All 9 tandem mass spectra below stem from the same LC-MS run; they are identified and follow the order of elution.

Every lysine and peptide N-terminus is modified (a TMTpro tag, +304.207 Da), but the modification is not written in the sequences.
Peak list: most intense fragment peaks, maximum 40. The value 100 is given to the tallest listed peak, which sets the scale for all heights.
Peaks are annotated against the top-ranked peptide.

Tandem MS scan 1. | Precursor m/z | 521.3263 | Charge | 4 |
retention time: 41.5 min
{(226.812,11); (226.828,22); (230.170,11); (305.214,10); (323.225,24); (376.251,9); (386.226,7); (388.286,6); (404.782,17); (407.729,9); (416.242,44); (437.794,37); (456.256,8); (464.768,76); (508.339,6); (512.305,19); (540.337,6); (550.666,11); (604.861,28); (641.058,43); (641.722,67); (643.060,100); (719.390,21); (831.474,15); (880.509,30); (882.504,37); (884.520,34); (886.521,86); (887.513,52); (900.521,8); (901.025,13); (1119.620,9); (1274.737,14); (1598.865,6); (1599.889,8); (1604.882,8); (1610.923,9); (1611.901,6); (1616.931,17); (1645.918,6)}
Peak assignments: 508.339 = y2 +GK, 437.794 = y5 2+ +IRP, 1274.737 = y9, 376.251 = b1 +A, 404.782 = b2 2+ +K, 540.337 = b5 2+ +PSS, 604.861 = b6 2+ +E, 305.214 = intact tag
Matches:
1. AKPSSEIRPGK (probable, 90%)
Chemical formula: C74[13C]21H163N19[15N]6O25; Cleavages seen: 5 of 10; Observed mass: 2081.276 Da

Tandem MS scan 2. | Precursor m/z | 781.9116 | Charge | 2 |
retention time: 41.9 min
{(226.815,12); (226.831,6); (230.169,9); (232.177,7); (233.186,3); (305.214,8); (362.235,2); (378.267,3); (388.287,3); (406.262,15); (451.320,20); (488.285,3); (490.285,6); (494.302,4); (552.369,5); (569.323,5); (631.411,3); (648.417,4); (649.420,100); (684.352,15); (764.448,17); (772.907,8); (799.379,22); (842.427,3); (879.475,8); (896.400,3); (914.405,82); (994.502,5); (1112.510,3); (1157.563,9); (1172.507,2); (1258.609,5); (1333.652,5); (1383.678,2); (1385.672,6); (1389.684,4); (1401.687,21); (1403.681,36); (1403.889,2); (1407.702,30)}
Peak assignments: 451.320 = y1 +K, 552.369 = y2 +T, 649.420 = y3 +P, 764.448 = y4 +D, 879.475 = y5 +D, 994.502 = y6 +D, 1157.563 = y7 +Y, 406.262 = b1 +T, 569.323 = b2 +Y, 684.352 = b3 +D, 799.379 = b4 +D, 914.405 = b5 +D, 1112.510 = b7 +PT, 631.411 = y3-H2O, 896.400 = b5-H2O, 378.267 = a1, 772.907 = p-H2O 2+, 305.214 = intact tag
Matches:
1. TYDDDPTK (confident, 99%)
Chemical formula: C56[13C]14H109N11[15N]4O24; Cleavages seen: 7 of 7; Observed mass: 1561.809 Da

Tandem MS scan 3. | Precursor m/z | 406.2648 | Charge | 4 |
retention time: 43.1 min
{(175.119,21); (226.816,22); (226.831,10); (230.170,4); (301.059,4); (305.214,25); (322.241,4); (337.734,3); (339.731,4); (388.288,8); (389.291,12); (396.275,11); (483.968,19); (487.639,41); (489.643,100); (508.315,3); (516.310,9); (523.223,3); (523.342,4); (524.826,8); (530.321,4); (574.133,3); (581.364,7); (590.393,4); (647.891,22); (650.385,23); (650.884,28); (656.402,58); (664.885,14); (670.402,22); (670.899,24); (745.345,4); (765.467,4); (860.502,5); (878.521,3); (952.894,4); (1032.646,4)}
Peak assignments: 175.119 = y1 +R, 339.731 = y3 2+ +AK, 396.275 = y4 2+ +L, 524.826 = y6 2+ +QE, 581.364 = y7 2+ +L, 508.315 = b6 2+, 590.393 = y2-NH3, 516.310 = y6-NH3 2+, 305.214 = intact tag
Matches:
1. RLQELAKR (probable, 90%)
Chemical formula: C59[13C]14H130N18[15N]4O18; Cleavages seen: 6 of 7; Observed mass: 1621.030 Da

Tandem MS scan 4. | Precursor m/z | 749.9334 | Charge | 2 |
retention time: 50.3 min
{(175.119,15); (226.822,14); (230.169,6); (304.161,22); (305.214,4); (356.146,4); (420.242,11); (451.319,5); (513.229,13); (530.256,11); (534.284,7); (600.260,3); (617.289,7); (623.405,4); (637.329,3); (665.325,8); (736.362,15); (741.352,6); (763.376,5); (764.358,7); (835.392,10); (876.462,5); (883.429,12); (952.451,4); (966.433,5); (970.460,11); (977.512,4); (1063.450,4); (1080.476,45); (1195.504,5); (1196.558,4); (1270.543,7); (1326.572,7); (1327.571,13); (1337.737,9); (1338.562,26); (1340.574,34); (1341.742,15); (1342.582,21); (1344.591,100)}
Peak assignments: 451.319 = y1 +K, 623.405 = y3 +TA, 763.376 = b4, 876.462 = b5 +L, 977.512 = b6 +T, 305.214 = intact tag
Matches:
1. AEEELTAK (probable, 90%)
Chemical formula: C53[13C]14H113N11[15N]4O22; Cleavages seen: 4 of 7; Observed mass: 1497.852 Da
Looks chimeric with: DNMAFSPEER [z=2] - 175.119 = y1, 304.161 = y2, 530.256 = y4, 534.284 = b2, 617.289 = y5, 665.325 = b3, 736.362 = b4, 764.358 = y6, 835.392 = y7, 883.429 = b5, 966.433 = y8, 970.460 = b6, 1080.476 = y9, 1196.558 = b8

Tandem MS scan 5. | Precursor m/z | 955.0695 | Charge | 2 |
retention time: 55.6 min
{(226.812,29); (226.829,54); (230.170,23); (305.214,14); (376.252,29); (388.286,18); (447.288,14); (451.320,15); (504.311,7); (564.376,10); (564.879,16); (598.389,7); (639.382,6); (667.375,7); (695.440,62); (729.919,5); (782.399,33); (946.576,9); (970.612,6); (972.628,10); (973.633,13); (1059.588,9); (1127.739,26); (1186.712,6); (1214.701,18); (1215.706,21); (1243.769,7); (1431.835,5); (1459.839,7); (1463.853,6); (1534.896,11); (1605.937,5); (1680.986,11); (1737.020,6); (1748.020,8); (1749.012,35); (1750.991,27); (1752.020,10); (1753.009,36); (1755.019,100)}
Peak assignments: 451.320 = y1 +K, 598.389 = y2 +F, 695.440 = y3 +P, 1127.739 = y4 +K, 564.376 = y4 2+, 376.252 = b1 +A, 447.288 = b2 +A, 504.311 = b3 +G, 667.375 = b4 +Y, 782.399 = b5 +D, 1214.701 = b6 +K, 729.919 = b8 2+ +PF, 639.382 = a4, 1186.712 = a6, 305.214 = intact tag, 1215.706 = b6 M+1
Matches:
1. AAGYDKPFK (confident, 99%)
Chemical formula: C71[13C]21H144N14[15N]6O22; Cleavages seen: 8 of 8; Observed mass: 1908.124 Da

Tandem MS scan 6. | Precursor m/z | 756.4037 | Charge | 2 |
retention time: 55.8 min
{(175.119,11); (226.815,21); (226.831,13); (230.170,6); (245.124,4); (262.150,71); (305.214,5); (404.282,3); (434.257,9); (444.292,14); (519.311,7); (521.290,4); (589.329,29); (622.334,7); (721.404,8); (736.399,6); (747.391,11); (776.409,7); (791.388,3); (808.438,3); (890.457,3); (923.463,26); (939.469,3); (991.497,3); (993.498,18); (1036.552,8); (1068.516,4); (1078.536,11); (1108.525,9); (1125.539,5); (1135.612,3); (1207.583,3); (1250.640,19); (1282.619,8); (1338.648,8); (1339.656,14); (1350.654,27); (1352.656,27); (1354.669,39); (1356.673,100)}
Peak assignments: 175.119 = y1 +R, 444.292 = y4 +GIV, 736.399 = y6 +YE, 993.498 = y8 +QE, 1108.525 = y9 +D, 404.282 = b1 +V, 519.311 = b2 +D, 776.409 = b4 +QE, 939.469 = b5 +Y, 1068.516 = b6 +E, 1125.539 = b7 +G, 747.391 = p-H2O 2+, 305.214 = intact tag
Matches:
1. VDQEYEGIVR (confident, 98%)
Chemical formula: C60[13C]7H107N15[15N]2O22; Cleavages seen: 7 of 9; Observed mass: 1510.793 Da
Looks chimeric with: ESTVSDIVDSR [z=2] - 262.150 = y2, 521.290 = b2, 589.329 = y5, 622.334 = b3, 721.404 = b4, 791.388 = y7, 808.438 = b5, 890.457 = y8, 923.463 = b6, 991.497 = y9, 1036.552 = b7, 1078.536 = y10, 1135.612 = b8, 1250.640 = b9

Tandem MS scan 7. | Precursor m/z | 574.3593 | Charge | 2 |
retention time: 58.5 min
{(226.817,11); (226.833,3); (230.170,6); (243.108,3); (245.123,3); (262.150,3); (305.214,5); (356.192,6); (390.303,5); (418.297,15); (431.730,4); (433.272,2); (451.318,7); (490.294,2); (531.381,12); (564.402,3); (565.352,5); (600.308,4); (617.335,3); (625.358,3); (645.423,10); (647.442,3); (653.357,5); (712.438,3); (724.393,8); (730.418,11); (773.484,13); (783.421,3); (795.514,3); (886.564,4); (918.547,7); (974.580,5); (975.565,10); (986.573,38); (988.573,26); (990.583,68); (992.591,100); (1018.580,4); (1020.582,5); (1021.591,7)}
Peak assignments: 262.150 = y2 +SR, 617.335 = y5 +NQL, 730.418 = y6 +I, 418.297 = b1 +I, 531.381 = b2 +I, 645.423 = b3 +N, 773.484 = b4 +Q, 886.564 = b5 +L, 245.123 = y2-NH3, 600.308 = y5-NH3, 390.303 = a1, 565.352 = p-H2O 2+, 305.214 = intact tag
Matches:
1. IINQLSR (confident, 99%)
Chemical formula: C44[13C]7H91N13[15N]2O14; Cleavages seen: 5 of 6; Observed mass: 1146.704 Da

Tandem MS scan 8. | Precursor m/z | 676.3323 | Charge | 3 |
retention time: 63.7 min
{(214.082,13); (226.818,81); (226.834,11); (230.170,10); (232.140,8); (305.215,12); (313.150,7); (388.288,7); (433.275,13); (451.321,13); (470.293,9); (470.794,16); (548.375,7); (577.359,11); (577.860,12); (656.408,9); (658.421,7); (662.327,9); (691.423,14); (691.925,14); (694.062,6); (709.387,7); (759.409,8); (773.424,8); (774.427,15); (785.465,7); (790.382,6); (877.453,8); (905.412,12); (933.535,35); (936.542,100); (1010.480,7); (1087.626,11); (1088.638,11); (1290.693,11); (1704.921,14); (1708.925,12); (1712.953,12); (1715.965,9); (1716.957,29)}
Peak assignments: 232.140 = y2 +GR, 662.327 = y6, 790.382 = y7 +Q, 905.412 = y8 +D, 433.275 = b1 +Q, 709.387 = b3 +FE, 877.453 = b5-H2O, 305.215 = intact tag
Matches:
1. QFEADNIDQMEAVGR (probable, 90%)
Chemical formula: C79[13C]7H136N22[15N]2O30S; Cleavages seen: 6 of 14; Observed mass: 2025.975 Da

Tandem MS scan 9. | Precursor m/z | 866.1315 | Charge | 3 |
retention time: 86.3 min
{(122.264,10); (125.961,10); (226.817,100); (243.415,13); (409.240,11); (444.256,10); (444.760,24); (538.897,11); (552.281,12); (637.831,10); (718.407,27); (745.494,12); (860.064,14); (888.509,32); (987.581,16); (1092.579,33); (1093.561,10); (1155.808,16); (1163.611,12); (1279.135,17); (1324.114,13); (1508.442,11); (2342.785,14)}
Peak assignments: 444.256 = y4, 1092.579 = y10, 1163.611 = y11 +A, 718.407 = b5, 888.509 = b7 +VA, 987.581 = b8 +V
Matches:
1. AEGGVVAVFANNAPAFYAVTPAR (probable, 90%)
Chemical formula: C113[13C]7H183N29[15N]2O33; Cleavages seen: 6 of 22; Observed mass: 2595.373 Da

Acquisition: The sample was digested using trypsin. Measured on Orbitrap Fusion Lumos.